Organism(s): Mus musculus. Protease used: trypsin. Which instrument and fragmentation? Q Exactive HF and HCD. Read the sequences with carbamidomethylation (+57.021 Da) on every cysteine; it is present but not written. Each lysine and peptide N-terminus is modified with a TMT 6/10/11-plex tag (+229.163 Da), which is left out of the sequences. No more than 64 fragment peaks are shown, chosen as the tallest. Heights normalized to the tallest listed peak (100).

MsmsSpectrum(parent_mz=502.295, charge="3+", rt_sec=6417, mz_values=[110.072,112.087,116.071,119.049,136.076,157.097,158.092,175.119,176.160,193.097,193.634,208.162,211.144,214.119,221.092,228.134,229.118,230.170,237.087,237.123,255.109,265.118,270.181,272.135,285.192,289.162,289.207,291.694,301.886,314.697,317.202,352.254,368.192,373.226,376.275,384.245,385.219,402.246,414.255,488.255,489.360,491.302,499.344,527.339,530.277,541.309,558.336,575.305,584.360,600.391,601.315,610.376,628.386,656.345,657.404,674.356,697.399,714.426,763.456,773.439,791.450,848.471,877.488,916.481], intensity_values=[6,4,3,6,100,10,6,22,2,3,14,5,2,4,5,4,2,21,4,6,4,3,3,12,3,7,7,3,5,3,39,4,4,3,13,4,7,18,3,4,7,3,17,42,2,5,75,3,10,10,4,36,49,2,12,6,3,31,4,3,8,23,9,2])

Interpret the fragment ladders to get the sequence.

With m/z 502.295 and charge 3+, the precursor has a neutral mass of 1503.863 Da.

y series, read from the C-terminus, beginning at water plus a proton (19.018):
y1 175.119: +156.101 = R
y2 289.162: +114.043 = N
y3 402.246: +113.084 = L/I
y ion 558.336: +156.090 = a gap, perhaps R, or G + V
y ion 657.404: +99.068 = V
y ion 714.426: +57.022 = G
y ion 877.488: +163.062 = Y
Last y -> MH+ (whole peptide): 627.38 = a stretch of undetermined residues

For the b series, read from the N-terminus and start from a proton (1.007):
b1 317.202: +316.195 = S with the terminal +229.16
b2 414.255: +97.053 = P
b3 527.339: +113.084 = L/I
b4 628.386: +101.047 = T
b5 791.450: +163.064 = Y
b6 848.471: +57.021 = G

Result: SPLTYGV(156.090 Da)LNR, incomplete where a mass is shown. L = Leu or Ile.

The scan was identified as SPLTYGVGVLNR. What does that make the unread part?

Gap 156.090 -> GV (156.090)
Calculated mass 1503.861 Da; observed 1503.863 Da.

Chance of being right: 99%
Marked peaks:
112.087: imm R-17
136.076: imm Y
157.097: int. GV
158.092: y_1-17
175.119: y_1
193.097: int. YG-28
211.144: int. PL
214.119: int. GVG
221.092: int. YG
228.134: int. LN
230.170: intact tag
237.123: int. TY-28
265.118: int. TY
270.181: int. GVL
272.135: y_2-17
289.162: y_2
289.207: a_1
317.202: b_1
385.219: y_3-17
402.246: y_3
414.255: b_2
499.344: a_3
527.339: b_3
541.309: y_5-17
558.336: y_5
600.391: a_4
610.376: b_4-18
628.386: b_4
657.404: y_6
697.399: y_7-17
714.426: y_7
763.456: a_5
773.439: b_5-18
791.450: b_5
848.471: b_6
877.488: y_8